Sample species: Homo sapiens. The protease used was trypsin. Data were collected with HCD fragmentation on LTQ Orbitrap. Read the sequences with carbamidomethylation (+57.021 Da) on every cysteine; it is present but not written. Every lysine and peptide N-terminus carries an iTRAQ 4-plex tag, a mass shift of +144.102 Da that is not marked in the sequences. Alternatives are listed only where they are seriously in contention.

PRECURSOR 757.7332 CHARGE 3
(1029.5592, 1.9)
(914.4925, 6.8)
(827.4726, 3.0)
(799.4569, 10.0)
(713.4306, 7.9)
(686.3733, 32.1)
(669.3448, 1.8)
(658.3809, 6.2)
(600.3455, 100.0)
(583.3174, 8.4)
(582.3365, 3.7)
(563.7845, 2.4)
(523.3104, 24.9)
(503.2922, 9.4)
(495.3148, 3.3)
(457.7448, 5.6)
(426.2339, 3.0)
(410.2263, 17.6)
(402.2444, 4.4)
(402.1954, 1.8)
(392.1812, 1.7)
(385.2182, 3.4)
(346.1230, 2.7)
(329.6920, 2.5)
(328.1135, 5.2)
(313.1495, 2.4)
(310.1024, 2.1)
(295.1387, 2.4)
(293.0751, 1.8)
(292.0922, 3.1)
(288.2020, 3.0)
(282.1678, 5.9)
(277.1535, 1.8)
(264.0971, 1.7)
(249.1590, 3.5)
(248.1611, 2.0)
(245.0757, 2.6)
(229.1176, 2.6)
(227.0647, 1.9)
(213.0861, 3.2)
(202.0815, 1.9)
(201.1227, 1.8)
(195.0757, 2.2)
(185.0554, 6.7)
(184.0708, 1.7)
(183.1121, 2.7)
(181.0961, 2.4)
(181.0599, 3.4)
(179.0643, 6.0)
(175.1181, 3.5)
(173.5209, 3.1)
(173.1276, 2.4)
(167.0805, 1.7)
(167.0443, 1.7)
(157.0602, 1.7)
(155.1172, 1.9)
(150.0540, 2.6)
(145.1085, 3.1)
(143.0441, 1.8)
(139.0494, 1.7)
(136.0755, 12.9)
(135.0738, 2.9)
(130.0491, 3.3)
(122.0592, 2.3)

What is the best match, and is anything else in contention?
  HQLYIDETVNSNIPTNLR: 99%

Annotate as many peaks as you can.
136.0755 -> imm Y; 145.1085 -> cleaved tag; 173.1276 -> int. TV-CO; 175.1181 -> y1; 183.1121 -> int. TV-H2O; 184.0708 -> int. NS-H2O; 201.1227 -> int. TV; 202.0815 -> int. NS; 227.0647 -> int. DE-H2O; 229.1176 -> int. ID; 245.0757 -> int. DE; 249.1590 -> int. LY-CO; 277.1535 -> int. LY; 282.1678 -> b1; 288.2020 -> y2; 295.1387 -> int. PTN-H2O; 313.1495 -> int. PTN; 328.1135 -> int. DET-H2O; 346.1230 -> int. DET; 385.2182 -> y3-NH3; 392.1812 -> int. YID; 402.1954 -> int. TVNS; 402.2444 -> y3; 410.2263 -> b2; 426.2339 -> int. NIPT; 457.7448 -> b6++; 495.3148 -> a3; 503.2922 -> y4; 523.3104 -> b3; 563.7845 -> b8-H2O++; 582.3365 -> y5-H2O; 583.3174 -> y5-NH3; 600.3455 -> y5; 658.3809 -> a4; 669.3448 -> b4-NH3; 686.3733 -> b4; 713.4306 -> y6; 799.4569 -> b5; 827.4726 -> y7; 914.4925 -> b6

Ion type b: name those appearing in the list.
b1, b2, b3, b4, b5 and b6.